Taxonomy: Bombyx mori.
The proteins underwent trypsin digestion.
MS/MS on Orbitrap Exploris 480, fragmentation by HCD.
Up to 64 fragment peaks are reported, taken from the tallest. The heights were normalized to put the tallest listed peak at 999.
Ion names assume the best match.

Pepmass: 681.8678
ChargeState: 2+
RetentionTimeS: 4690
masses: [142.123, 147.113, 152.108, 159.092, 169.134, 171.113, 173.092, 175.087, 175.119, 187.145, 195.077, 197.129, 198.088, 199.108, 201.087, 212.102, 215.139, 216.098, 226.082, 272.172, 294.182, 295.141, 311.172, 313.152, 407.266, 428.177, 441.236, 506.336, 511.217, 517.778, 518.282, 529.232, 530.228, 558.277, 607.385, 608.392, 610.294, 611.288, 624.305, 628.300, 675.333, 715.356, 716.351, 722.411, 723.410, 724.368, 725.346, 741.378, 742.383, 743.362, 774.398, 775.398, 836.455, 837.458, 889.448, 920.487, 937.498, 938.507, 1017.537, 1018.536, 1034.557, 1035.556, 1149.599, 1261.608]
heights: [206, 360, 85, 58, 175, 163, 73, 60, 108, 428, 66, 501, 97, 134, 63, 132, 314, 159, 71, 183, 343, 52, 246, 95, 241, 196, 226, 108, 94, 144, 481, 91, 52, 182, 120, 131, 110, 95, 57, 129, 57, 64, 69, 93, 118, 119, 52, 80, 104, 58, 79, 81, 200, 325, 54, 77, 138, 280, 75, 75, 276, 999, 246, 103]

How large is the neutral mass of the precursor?
Evaluating 2 × (m/z − 1.00728) gives 1361.721 Da.

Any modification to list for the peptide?
No, none.

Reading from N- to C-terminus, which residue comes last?
K, lysine.

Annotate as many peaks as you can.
{"y1": 147.113, "a2": 187.145, "b2-H2O": 197.129, "b2": 215.139, "y2": 294.182, "int. TNP-H2O": 295.141, "b3-H2O": 311.172, "int. TNP": 313.152, "y3": 407.266, "int. PTND": 428.177, "y4": 506.336, "y9^2": 517.778, "y5": 607.385, "b6-NH3": 624.305, "int. PTNDTV": 628.300, "y6": 722.411, "y7": 836.455, "y8": 937.498, "y9-NH3": 1017.537, "y9-NH3 isotope": 1018.536, "y9": 1034.557}

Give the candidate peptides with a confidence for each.
LTNPTNDTVLFK
Conf.: high
Other candidates: none found

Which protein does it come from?
MSP domain-containing protein (A0A8R2AST6), residues 34 to 45; the same sequence is also encoded elsewhere (other genes: 2).

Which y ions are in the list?
y1, y2, y3, y4, y5, y6, y7, y8 and y9.

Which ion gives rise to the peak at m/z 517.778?
The peak at m/z 517.778 is assigned to y9^2, which represents the last 9 residues (PTNDTVLFK), charge 2+.

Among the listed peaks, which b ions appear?
b2.